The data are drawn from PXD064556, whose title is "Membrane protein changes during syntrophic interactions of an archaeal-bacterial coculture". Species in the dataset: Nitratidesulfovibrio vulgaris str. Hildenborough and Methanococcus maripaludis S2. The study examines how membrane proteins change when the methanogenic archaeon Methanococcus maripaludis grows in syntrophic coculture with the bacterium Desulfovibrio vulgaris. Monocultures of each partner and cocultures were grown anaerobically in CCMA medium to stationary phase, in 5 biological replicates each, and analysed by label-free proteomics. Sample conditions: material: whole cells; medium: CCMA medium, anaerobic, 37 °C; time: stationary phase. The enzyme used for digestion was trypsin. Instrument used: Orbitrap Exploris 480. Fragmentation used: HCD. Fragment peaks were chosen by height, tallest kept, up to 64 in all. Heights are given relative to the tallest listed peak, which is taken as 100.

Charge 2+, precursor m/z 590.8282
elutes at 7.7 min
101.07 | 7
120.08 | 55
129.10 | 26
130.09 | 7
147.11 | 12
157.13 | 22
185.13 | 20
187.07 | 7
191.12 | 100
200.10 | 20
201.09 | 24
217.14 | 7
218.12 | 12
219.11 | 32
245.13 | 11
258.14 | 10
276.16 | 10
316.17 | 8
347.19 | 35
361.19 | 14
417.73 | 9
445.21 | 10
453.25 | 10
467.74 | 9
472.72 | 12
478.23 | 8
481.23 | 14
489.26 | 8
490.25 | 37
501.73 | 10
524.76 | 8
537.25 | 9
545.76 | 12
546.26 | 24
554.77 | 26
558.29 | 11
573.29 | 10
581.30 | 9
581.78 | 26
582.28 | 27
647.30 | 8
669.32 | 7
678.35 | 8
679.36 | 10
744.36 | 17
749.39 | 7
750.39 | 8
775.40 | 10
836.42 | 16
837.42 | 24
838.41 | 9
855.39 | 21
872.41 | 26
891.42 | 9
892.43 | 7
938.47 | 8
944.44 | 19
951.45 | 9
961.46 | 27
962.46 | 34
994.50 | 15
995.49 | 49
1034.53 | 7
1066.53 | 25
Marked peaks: 147.11 y1 +K; 276.16 y2 +E; 347.19 y3 +A; 361.19 b7++; 417.73 b8++ +L; 453.25 b9++ +A; 1034.53 b10 +E; 129.10 y1-H2O; 130.09 y1-NH3; 258.14 y2-H2O
ID: REIGHGALAEK
Match confidence: 0.90
Molecular formula: C50H85N17O16
Mass error: +4.9 ppm
Cleavages seen: 4 of 10
Protein: Polyribonucleotide nucleotidyltransferase (pnp, Q72ER6)
Residues: 405-415